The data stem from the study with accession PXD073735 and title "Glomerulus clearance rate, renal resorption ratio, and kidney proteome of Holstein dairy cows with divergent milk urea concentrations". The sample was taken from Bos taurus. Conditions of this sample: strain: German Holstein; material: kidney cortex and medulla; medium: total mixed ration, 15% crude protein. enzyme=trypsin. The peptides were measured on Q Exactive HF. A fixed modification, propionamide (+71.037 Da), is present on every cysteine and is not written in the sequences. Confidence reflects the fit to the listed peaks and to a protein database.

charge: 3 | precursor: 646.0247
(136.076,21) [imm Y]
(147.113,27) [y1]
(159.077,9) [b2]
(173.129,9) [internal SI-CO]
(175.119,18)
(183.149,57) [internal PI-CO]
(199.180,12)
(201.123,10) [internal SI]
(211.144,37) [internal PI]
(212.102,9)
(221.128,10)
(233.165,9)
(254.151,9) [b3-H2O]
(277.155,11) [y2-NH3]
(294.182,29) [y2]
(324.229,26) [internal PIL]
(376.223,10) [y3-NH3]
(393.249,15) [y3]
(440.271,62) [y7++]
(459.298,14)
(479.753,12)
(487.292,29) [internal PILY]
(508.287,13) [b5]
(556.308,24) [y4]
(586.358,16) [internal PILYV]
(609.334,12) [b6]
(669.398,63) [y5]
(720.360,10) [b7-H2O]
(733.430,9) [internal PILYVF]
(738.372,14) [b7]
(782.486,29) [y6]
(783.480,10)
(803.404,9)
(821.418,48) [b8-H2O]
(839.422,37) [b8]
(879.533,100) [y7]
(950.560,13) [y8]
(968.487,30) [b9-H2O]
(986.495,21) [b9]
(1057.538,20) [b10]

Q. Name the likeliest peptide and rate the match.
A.
* ASIVHTETFAPILYVFK	confident, 99%

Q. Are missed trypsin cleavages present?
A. None were missed.

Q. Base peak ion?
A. The identity of the m/z 879.533 peak is y7: the last 7 residues (PILYVFK), charge 1+.

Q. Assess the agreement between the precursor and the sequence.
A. Compared with the calculated m/z (646.0241), the error amounts to +0.9 ppm.